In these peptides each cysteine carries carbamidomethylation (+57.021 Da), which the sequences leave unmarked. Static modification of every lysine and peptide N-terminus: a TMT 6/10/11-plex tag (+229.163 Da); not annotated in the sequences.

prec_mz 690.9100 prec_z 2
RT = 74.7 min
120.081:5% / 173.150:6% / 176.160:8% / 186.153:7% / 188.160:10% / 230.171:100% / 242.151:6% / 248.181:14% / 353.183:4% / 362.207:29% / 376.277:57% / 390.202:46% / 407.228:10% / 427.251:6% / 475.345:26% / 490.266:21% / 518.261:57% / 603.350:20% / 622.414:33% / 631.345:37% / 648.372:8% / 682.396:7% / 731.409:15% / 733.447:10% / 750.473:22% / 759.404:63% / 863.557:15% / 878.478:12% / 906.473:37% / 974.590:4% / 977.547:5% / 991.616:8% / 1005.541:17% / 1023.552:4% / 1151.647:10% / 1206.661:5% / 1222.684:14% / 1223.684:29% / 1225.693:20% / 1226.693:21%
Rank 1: CQLQFVK
Conf.: 0.99
Share of listed intensity explained: 79%
Bond coverage: 6 of 6
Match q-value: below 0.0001
Precursor neutral mass: 1379.805 Da
Order not shown by the fragments: none
Peak identities:
- y(1), 376.277
- y(2), 475.345
- y(3), 622.414
- y(4), 750.473
- y(5), 863.557
- y(6), 991.616
- b(1), 390.202
- b(2), 518.261
- b(3), 631.345
- b(4), 759.404
- b(5), 906.473
- b(6), 1005.541
- y(4)-NH3, 733.447
- y(6)-NH3, 974.590
- a(1), 362.207
- a(2), 490.266
- a(3), 603.350
- a(4), 731.409
- a(5), 878.478
- a(6), 977.547
- precursor-NH3++, 682.396
- internal QL, 242.151
- Imm-F, 120.081
- intact tag, 230.171

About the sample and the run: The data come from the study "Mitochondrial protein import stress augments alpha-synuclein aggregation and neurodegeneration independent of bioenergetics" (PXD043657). This one is from Mus musculus. Recorded for this sample: material: spinal cord, Triton X-100 insoluble fraction; extract: 0.5% Triton X-100 insoluble fraction. Proteins were proteolysed with trypsin. The measurements were made on Orbitrap Fusion Lumos.